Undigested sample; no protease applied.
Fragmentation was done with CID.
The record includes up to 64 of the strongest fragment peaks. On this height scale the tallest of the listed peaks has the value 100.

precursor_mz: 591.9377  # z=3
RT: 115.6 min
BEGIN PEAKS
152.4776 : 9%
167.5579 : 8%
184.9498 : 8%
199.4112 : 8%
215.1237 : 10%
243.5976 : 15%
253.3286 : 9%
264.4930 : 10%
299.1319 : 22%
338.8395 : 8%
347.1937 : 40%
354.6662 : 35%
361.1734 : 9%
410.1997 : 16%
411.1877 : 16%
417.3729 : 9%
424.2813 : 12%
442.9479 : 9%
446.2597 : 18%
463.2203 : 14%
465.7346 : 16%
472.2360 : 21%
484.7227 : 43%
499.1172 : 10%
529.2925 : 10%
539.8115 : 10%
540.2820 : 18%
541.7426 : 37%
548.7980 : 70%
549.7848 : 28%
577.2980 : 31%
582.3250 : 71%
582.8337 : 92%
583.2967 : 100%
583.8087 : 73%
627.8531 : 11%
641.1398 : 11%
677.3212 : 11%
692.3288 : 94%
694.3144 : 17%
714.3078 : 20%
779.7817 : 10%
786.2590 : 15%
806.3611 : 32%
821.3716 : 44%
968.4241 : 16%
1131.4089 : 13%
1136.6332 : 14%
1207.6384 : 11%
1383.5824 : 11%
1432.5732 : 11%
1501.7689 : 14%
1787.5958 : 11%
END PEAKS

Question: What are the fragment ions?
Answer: 347.1937 is y3 +AEK; 446.2597 is y4 +V; 577.2980 is y5 +M; 692.3288 is y6 +D; 821.3716 is y7 +E; 411.1877 is y7²⁺; 968.4241 is y8 +F; 484.7227 is y8²⁺; 677.3212 is b6; 806.3611 is b7 +E; 541.7426 is b9²⁺ +FE; 714.3078 is b12²⁺ +DMV; 215.1237 is y4-NH3²⁺

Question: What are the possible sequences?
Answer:
  TKFNADEFEDMVAEK, 99%